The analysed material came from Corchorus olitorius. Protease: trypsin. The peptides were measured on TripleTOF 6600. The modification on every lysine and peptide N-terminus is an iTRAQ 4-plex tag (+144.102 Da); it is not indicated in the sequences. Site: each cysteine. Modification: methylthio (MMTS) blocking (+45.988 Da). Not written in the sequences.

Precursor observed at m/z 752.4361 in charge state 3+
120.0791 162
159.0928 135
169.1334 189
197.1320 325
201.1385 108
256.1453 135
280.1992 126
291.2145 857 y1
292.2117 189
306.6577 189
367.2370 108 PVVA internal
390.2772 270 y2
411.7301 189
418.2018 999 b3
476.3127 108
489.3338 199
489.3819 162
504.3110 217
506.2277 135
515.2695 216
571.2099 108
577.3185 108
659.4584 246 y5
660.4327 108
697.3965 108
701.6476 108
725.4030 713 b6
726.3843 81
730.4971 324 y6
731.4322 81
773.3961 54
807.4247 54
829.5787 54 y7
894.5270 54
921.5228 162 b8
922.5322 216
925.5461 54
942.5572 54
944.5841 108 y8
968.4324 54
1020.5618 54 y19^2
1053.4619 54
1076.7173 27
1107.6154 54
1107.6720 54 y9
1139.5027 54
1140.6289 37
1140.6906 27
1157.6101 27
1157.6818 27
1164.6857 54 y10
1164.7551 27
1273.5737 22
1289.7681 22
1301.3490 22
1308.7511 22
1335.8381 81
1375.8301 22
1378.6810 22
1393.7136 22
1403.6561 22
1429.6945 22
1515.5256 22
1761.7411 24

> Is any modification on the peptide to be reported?
No, there is none to report.

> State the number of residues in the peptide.
20 residues in total.

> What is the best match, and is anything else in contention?
ASDPPLPVVAGYDVAGIVVK [99%]

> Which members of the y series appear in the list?
y1, y2, y5, y6, y7, y8, y9, y10 and y19.

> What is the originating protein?
Alcohol dehydrogenase superfamily, zinc-type (COLO4_28957, A0A1R3HHG3), residues 65 to 84.

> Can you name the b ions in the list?
b3, b6 and b8.